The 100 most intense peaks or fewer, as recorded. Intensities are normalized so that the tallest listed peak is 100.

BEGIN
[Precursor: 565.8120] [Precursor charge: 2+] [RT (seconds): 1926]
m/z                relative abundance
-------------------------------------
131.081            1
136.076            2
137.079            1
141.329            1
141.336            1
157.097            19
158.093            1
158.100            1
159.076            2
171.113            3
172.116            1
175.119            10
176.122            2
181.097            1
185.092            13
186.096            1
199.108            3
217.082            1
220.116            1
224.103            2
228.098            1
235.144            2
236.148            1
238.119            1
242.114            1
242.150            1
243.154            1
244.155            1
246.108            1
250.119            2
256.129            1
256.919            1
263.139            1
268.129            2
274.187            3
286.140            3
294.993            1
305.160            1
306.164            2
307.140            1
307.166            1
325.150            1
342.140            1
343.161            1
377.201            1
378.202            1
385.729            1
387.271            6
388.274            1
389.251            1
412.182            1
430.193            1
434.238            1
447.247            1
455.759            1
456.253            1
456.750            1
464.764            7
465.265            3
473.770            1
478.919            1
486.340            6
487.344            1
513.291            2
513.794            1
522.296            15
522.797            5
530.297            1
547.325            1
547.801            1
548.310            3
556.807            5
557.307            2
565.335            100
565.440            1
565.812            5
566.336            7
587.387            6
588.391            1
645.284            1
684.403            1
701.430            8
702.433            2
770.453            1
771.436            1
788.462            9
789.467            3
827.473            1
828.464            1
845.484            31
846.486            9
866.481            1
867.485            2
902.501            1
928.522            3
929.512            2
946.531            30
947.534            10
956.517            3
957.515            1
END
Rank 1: SPTGSNTVLVR [firm]
Molecular formula: C47H83N15O17; Calculated monoisotopic mass: 1129.6091 Da; Matched intensity: 62%; Bond coverage: 10 of 10; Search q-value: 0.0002; Protein: 60s ribosomal protein l18 (A0A0F7SM17); Location: 189-199; Organism: Phaffia rhodozyma; Neutral mass: 1129.609 Da; Order taken from the database: none
Fragment ions:
- y8, 845.48
- y9, 946.53
- a2, 157.10
- y10 2+, 522.30
- b2, 185.09
- y1, 175.12
- y9 isotope, 947.53
- y7, 788.46
- y8 isotope, 846.49
- y6, 701.43
- y9-H2O 2+, 464.76
- y5, 587.39
- y3, 387.27
- y4, 486.34
- y10 2+ isotope, 522.80
- precursor-H2O 2+, 556.81
- precursor 2+, 565.81
- int(PT-CO), 171.11
- b3, 286.14
- int(PT), 199.11
- y9-H2O 2+ isotope, 465.27
- y2, 274.19
- y7 isotope, 789.47
- y9-H2O, 928.52
- b3-H2O, 268.13
- y10-H2O 2+, 513.29
- precursor-H2O 2+ isotope, 557.31
- int(TG), 159.08
- y1 isotope, 176.12
- y6 isotope, 702.43
- y9-NH3, 929.51
- y8-H2O, 827.47
- b4-H2O, 325.15
- b4, 343.16
- y5 isotope, 588.39
- int(TGS-H2O), 228.10
- y10-H2O 2+ isotope, 513.79
- y1-NH3, 158.09
- y7-H2O 2+, 385.73
- y8-NH3, 828.46
- y9 2+, 473.77
- y7-NH3, 771.44
- int(TG-CO), 131.08
- b5-H2O, 412.18
- int(PTG-H2O), 238.12
- b5, 430.19
- y6-NH3, 684.40
- y4 isotope, 487.34
- a2 isotope, 158.10
- y3 isotope, 388.27
- int(PTG), 256.13
- b2 isotope, 186.10
- y7-H2O, 770.45
- int(PT-H2O), 181.10
- int(TGS), 246.11
- b7, 645.28
- int(PT-CO) isotope, 172.12

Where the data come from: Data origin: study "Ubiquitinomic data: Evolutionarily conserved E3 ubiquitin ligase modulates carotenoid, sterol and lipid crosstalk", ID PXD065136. Organism(s): Phaffia rhodozyma. Sample conditions: strain: CBS 6938; genotype: wild type; material: cells; time: 12 h culture; extract: K-ε-GG ubiquitin remnant peptide enrichment. The peptides result from digestion with trypsin. Peptides were fragmented with HCD and the spectra were recorded on Q Exactive HF-X.